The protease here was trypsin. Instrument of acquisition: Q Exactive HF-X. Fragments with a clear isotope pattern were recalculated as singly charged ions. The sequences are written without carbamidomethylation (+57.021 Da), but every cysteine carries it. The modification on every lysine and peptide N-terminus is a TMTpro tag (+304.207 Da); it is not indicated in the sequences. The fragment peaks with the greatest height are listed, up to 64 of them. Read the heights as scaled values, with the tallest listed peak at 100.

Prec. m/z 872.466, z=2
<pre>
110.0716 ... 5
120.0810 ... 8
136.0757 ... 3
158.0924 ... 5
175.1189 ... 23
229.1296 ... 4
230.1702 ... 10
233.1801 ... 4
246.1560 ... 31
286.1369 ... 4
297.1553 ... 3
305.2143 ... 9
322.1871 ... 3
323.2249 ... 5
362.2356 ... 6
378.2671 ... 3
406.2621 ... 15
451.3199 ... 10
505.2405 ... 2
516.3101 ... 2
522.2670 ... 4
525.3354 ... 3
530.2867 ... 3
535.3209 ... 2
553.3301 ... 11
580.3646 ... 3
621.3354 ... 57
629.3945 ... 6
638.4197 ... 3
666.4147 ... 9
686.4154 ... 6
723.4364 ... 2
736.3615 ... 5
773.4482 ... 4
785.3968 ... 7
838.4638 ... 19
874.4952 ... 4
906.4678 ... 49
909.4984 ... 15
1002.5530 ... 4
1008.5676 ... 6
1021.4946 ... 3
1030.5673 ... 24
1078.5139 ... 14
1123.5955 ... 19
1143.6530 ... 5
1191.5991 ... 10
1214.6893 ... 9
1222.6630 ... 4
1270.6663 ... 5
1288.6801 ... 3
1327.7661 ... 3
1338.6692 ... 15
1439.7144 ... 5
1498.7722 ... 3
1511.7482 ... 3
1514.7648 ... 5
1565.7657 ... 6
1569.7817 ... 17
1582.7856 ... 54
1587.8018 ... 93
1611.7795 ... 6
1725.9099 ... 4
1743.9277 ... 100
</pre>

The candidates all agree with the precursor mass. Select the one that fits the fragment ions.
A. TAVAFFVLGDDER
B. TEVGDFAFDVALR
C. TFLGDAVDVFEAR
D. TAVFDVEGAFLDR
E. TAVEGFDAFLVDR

Option C. The matched b and y ions number 4 for A, 4 for B, 20 for C, 10 for D and 5 for E.

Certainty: 0.99
Fragment matches: prec at 1743.9277, y5 at 621.3354, y8 at 906.4678, y2 at 246.1560, y1 at 175.1189, b8 at 1123.5955, b5 at 838.4638, b1 at 406.2621, b6 at 909.4984, y12 at 1338.6692, y10 at 1078.5139, b2 at 553.3301, y11 at 1191.5991, intact tag at 305.2143, b3 at 666.4147, F immonium at 120.0810, b7 at 1008.5676, y6 at 736.3615, y1-NH3 at 158.0924, b9 at 1222.6630, y4 at 522.2670, y2-NH3 at 229.1296, a3 at 638.4197, b11 at 1498.7722, y9 at 1021.4946, a2 at 525.3354, a1 at 378.2671, b4 at 723.4364, b2-H2O at 535.3209, y4-NH3 at 505.2405